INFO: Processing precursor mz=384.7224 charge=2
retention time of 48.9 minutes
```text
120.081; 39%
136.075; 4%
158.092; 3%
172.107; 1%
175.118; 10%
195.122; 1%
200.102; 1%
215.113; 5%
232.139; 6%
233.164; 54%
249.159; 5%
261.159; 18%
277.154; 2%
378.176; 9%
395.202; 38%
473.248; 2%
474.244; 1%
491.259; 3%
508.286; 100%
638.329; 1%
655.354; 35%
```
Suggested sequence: LFIYGR
Match confidence: almost certain
Modifications: none
Molecular formula: C38H57N9O8
Error: -3.6 ppm
Intensity explained: 98%
Backbone bonds with an ion: 5 of 5
Source protein: Interleukin-1 receptor type 1 (IL1R1, P14778)
Measured neutral mass: 767.430 Da
Residues whose order the peaks leave open: none
What each peak is: {"120.081": "imm. F", "136.075": "imm. Y", "158.092": "y1-NH3", "175.118": "y1", "215.113": "y2-NH3", "232.139": "y2", "233.164": "a2", "249.159": "internal IY-CO", "261.159": "b2", "277.154": "internal IY", "378.176": "y3-NH3", "395.202": "y3", "491.259": "y4-NH3", "508.286": "y4", "638.329": "y5-NH3", "655.354": "y5"}

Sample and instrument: Sample organism: Homo sapiens. For digestion, trypsin was used. Tandem mass spectra were obtained by HCD.